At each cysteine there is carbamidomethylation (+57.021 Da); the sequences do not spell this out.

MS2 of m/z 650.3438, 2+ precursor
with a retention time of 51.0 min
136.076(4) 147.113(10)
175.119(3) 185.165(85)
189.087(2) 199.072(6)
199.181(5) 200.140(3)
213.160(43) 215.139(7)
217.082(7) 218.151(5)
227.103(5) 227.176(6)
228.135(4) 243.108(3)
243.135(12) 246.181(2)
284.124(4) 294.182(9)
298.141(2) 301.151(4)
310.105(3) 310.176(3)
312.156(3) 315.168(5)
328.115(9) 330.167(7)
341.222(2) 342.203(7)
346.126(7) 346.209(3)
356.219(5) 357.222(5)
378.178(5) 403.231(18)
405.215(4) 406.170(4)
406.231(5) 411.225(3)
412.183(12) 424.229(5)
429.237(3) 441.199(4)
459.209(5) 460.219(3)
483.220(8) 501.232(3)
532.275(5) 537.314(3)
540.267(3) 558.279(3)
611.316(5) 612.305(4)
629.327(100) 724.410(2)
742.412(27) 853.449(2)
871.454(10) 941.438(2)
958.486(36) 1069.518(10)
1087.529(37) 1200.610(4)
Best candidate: VLESELPEGQAK - 0.99
Modifications: none
Calculated mass: 1298.6718 Da
Precursor error: +1.0 ppm
Share of listed intensity explained: 84%
Bond coverage: 11 of 11
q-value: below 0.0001
Explained peaks: 147.113 = y1; 218.151 = y2; 346.209 = y3; 403.231 = y4; 532.275 = y5; 629.327 = y6; 315.168 = y6++; 742.412 = y7; 871.454 = y8; 958.486 = y9; 1087.529 = y10; 1200.610 = y11; 213.160 = b2; 342.203 = b3; 429.237 = b4; 558.279 = b5; 200.140 = y2-H2O; 611.316 = y6-H2O; 612.305 = y6-NH3; 853.449 = y8-H2O; 1069.518 = y10-H2O; 411.225 = b4-H2O; 540.267 = b5-H2O; 185.165 = a2; 189.087 = int. ES-CO; 199.072 = int. ES-H2O; 215.139 = int. LE-CO; 217.082 = int. ES; 227.103 = int. PE; 243.135 = int. LE; 284.124 = int. PEG; 312.156 = int. LES-H2O; 328.115 = int. ESE-H2O; 330.167 = int. LES; 346.126 = int. ESE; 412.183 = int. PEGQ; 459.209 = int. LESE; 483.220 = int. PEGQA

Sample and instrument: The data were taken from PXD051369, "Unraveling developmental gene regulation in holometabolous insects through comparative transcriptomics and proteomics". organism=Bombyx mori. Conditions of this sample: material: whole animal; time: pupa, day 3 post-pupation; stage: pupa. Protein cleavage by trypsin. For these measurements the instrument was Orbitrap Exploris 480 and fragmentation was done by HCD.